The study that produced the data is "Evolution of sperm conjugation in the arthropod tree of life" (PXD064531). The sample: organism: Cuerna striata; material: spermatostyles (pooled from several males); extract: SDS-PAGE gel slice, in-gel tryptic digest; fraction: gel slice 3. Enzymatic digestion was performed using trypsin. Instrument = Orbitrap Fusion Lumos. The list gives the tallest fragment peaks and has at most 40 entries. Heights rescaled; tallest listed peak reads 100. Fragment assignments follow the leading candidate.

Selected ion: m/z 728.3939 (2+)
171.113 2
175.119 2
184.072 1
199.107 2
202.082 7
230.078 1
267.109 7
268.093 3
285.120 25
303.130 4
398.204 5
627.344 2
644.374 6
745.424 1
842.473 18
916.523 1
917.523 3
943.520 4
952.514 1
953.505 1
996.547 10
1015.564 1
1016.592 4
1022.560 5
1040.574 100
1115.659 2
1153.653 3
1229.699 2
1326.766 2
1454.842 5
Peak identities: y1 +R = 175.119; y6 = 644.374; y7 +T = 745.424; y8 +P = 842.473; y9 +T = 943.520; y10 +P = 1040.574; y11 +I = 1153.653; b2 +NS = 202.082; b3 +T = 303.130; y6-NH3 = 627.344; y10-H2O = 1022.560; b2-H2O = 184.072; b3-H2O = 285.120; b4-H2O = 398.204; int. GI = 171.113; int. PT = 199.107
Candidate peptides:
- NSTIPTPTPTTGIR: 0.99
PTMs: none; Theoretical neutral mass: 1454.7729 Da; Precursor error: +0.2 ppm; Explained intensity: 81%; Bonds covered: 8 of 13; Residues the ladder does not order: N1-S2, P9-I13